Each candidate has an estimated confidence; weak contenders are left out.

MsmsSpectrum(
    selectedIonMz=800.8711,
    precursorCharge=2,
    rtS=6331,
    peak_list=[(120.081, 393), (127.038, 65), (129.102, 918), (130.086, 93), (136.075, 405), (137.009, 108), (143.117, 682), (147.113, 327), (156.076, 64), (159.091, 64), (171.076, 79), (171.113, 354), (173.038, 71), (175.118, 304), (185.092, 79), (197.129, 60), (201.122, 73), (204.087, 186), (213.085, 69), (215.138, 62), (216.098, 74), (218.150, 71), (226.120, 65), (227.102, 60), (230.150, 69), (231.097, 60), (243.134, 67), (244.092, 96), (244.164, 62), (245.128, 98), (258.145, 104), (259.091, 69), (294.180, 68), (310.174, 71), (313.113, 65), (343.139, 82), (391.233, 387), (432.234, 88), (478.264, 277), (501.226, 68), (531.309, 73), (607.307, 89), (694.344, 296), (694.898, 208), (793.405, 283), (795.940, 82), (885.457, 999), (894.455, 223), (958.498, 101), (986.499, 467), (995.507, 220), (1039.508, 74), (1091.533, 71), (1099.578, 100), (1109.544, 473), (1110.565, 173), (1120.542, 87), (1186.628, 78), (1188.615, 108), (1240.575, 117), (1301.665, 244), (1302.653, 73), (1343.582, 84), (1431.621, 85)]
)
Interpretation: ISC[Carbamidomethyl]MNTTVSESPFK, very strong
Calculated monoisotopic mass: 1599.7273 Da; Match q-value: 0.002; Specificity: one end was not made by the enzyme
Peak labels: 147.11 [y1] | 294.18 [y2] | 391.23 [y3] | 478.26 [y4] | 607.31 [y5] | 694.34 [y6] | 793.41 [y7] | 894.46 [y8] | 995.51 [y9] | 1109.54 [y10] | 1240.58 [y11] | 201.12 [b2] | 129.10 [y1-18] | 130.09 [y1-17] | 1091.53 [y10-18] | 343.14 [b3-18] | 120.08 [immonium F]

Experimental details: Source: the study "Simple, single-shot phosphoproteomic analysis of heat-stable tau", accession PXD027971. Species in the dataset: Macaca mulatta and Rattus norvegicus. Experimental condition: material: dorsolateral prefrontal cortex; time: 25.3 years of age; age group: aged; extract: heat-stable fraction, total lysate (unenriched). Digestion enzyme: trypsin. The instrument used was Q Exactive.